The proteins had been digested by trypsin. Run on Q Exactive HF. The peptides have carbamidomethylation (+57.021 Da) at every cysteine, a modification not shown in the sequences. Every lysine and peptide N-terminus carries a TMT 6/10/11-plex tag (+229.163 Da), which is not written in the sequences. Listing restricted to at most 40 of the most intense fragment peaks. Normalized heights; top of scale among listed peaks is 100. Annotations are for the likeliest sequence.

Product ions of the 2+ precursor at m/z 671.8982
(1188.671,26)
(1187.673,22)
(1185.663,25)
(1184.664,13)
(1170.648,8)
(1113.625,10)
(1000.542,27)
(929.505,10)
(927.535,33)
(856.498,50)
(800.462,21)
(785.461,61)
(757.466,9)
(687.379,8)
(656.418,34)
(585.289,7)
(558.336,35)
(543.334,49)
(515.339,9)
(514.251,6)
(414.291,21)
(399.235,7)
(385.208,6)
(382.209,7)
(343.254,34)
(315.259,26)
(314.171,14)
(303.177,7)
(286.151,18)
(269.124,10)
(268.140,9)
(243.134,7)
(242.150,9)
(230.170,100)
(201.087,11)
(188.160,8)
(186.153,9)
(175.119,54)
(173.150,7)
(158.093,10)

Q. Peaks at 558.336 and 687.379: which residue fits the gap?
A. The match is glutamate (E): gap 129.043, residue mass 129.043.

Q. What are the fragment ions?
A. 175.119 [y1], 303.177 [y2], 558.336 [y5], 687.379 [y6], 800.462 [y7], 929.505 [y8], 1000.542 [y9], 343.254 [b1], 414.291 [b2], 543.334 [b3], 656.418 [b4], 785.461 [b5], 856.498 [b6], 927.535 [b7], 158.093 [y1-NH3], 286.151 [y2-NH3], 399.235 [y3-NH3], 315.259 [a1], 515.339 [a3], 757.466 [a5], 201.087 [AE internal], 242.150 [LQ internal], 243.134 [EL internal], 314.171 [AEL internal], 385.208 [LEAA internal], 230.170 [tag ion]

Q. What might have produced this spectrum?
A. LAELEAALQR (99%)

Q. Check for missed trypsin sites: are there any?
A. Zero.